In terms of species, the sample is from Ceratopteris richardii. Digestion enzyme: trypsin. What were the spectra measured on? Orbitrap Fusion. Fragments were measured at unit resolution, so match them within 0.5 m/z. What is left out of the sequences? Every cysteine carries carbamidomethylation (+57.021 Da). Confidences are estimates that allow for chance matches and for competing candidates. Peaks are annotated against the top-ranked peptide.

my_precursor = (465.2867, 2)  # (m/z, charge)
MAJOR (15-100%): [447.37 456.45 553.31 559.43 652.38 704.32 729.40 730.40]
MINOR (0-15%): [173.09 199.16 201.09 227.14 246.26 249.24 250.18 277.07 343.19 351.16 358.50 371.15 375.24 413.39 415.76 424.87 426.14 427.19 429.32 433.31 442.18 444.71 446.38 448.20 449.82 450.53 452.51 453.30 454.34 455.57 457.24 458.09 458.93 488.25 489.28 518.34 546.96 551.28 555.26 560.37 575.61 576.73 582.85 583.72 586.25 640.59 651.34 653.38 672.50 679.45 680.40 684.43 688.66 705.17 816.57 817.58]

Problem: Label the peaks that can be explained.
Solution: 246.26 y(2), 375.24 y(3), 488.25 y(4), 559.43 y(5), 729.40 y(7), 816.57 y(8), 201.09 b(2), 371.15 b(4), 442.18 b(5), 555.26 b(6), 684.43 b(7), 173.09 a(2), 343.19 a(4), 456.45 precursor-H2O²⁺, 489.28 y(4) M+1, 560.37 y(5) M+1, 730.40 y(7) M+1, 817.58 y(8) M+1

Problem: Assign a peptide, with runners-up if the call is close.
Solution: LSGIALEVK, 0.99